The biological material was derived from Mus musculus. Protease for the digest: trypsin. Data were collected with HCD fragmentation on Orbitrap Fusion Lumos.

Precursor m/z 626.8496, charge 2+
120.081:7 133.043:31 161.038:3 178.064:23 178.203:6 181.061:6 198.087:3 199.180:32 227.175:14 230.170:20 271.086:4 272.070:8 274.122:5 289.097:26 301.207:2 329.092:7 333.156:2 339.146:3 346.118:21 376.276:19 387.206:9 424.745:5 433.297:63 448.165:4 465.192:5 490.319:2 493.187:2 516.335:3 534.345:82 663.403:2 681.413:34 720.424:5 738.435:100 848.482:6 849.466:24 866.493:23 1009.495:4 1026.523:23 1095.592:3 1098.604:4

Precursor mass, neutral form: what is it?
1251.685 Da, i.e. (m/z − 1.00728) × 2.

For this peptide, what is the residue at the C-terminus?
Residue: lysine (K).

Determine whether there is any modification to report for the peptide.
Yes. To report: carbamidomethylation on C3 and a TMT 6/10/11-plex tag on K9.

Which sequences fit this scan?
IIC[Carbamidomethyl]QGFTGK[TMT6plex] (99%)

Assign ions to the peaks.
120.081,imm(F)
133.043,imm(C(cam))
199.180,a2
227.175,b2
230.170,intact tag
274.122,int IC[Carbamidomethyl]
289.097,int C[Carbamidomethyl]Q
333.156,int QGF
346.118,int C[Carbamidomethyl]QG
376.276,y1
387.206,b3
424.745,y6-H2O 2+
433.297,y2
493.187,int C[Carbamidomethyl]QGF
516.335,y3-H2O
534.345,y3
663.403,y4-H2O
681.413,y4
720.424,y5-H2O
738.435,y5
848.482,y6-H2O
849.466,y6-NH3
866.493,y6
1009.495,y7-NH3
1026.523,y7

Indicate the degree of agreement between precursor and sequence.
Using the theoretical m/z of 626.8497, one obtains an error of -0.1 ppm.

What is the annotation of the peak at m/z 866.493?
At m/z 866.493 the ion is y6, which denotes the last 6 residues (QGFTGK), charge 1+.

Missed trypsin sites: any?
No site was missed.

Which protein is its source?
Succinate--CoA ligase [ADP/GDP-forming] subunit alpha, mitochondrial (Suclg1, Q9WUM5), residues 58 to 66.